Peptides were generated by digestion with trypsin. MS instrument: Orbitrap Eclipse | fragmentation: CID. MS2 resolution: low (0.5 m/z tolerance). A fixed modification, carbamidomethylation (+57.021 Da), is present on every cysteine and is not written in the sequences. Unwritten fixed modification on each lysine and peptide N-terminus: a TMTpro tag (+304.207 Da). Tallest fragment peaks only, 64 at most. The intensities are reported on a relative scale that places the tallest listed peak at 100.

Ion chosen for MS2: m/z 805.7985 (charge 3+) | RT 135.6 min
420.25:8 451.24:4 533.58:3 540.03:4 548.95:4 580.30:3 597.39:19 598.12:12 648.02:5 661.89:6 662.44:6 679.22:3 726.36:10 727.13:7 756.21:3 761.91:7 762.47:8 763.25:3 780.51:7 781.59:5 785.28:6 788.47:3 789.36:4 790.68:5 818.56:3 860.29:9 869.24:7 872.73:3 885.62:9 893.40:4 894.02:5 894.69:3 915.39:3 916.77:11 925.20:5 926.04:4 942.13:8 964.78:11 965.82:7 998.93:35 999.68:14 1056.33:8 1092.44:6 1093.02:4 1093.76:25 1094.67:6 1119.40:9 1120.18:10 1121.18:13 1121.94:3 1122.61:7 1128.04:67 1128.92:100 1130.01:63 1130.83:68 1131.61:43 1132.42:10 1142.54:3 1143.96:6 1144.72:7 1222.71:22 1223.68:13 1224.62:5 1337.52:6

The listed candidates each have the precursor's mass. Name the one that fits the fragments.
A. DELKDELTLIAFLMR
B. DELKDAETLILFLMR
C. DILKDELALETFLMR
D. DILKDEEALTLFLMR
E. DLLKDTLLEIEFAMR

Candidate D. Series b and y, matched ions: 9 for A, 10 for B, 13 for C, 21 for D and 12 for E.

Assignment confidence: 0.99
Interpreted peaks: 780.51 [y6], 964.78 [y8], 1093.76 [y9], 1222.71 [y10], 885.62 [y12 2+], 942.13 [y13 2+], 998.93 [y14 2+], 420.25 [b1], 533.58 [b2], 597.39 [b5 2+], 726.36 [b7 2+], 818.56 [b9 2+], 869.24 [b10 2+], 1121.18 [b14 2+], 860.29 [b10-H2O 2+], 916.77 [b11-H2O 2+], 965.82 [y8 isotope], 1094.67 [y9 isotope], 1223.68 [y10 isotope]